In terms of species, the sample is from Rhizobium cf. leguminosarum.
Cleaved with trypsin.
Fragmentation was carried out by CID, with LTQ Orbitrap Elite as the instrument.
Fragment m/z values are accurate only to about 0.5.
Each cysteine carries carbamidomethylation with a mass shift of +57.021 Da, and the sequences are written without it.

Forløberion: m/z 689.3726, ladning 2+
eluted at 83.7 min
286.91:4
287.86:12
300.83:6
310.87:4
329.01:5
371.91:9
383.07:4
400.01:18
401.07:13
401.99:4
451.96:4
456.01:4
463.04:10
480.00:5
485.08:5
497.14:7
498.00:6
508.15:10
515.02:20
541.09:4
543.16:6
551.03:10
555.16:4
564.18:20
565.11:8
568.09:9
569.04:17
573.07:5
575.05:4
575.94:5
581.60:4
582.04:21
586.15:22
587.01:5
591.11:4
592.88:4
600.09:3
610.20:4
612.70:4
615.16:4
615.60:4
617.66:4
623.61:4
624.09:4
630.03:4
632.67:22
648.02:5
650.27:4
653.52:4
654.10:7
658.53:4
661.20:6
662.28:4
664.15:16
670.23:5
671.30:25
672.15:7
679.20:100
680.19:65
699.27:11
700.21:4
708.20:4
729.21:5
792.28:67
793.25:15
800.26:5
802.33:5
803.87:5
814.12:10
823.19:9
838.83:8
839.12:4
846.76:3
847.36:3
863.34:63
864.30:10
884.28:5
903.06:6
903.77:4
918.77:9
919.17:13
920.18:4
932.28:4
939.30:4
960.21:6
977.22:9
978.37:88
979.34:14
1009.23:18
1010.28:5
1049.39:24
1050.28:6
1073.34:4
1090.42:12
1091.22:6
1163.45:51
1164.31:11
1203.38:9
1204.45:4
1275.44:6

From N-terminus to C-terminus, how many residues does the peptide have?
Residues: 12.

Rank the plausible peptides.
1) LTNADAIDYLLR [0.99]

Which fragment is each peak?
329.01  b3
400.01  b4
497.14  b5-H2O
515.02  b5
564.18  y4
565.11  y4 M+1
568.09  b6-H2O
569.04  b6-NH3
586.15  b6
587.01  b6 M+1
632.67  y11(2+)
661.20  y5-H2O
679.20  y5
699.27  b7
700.21  b7 M+1
792.28  y6
793.25  y6 M+1
814.12  b8
863.34  y7
864.30  y7 M+1
977.22  b9
978.37  y8
979.34  y8 M+1
1049.39  y9
1050.28  y9 M+1
1073.34  b10-NH3
1090.42  b10
1091.22  b10 M+1
1163.45  y10
1164.31  y10 M+1
1203.38  b11
1204.45  b11 M+1

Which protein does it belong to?
A alpha-helical domain with a conserved ER moti (A4U53_02875, A0A179BRS3, Rhizobium leguminosarum), residues 64 to 75; it is shared, with other genes numbering 14.

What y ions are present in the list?
y4, y5, y6, y7, y8, y9, y10 and y11.

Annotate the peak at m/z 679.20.
The ion y5 gives the peak at m/z 679.20; it corresponds to the last 5 residues (DYLLR), charge 1+.

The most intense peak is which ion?
The peak at m/z 679.20 is y5: the last 5 residues (DYLLR), charge 1+.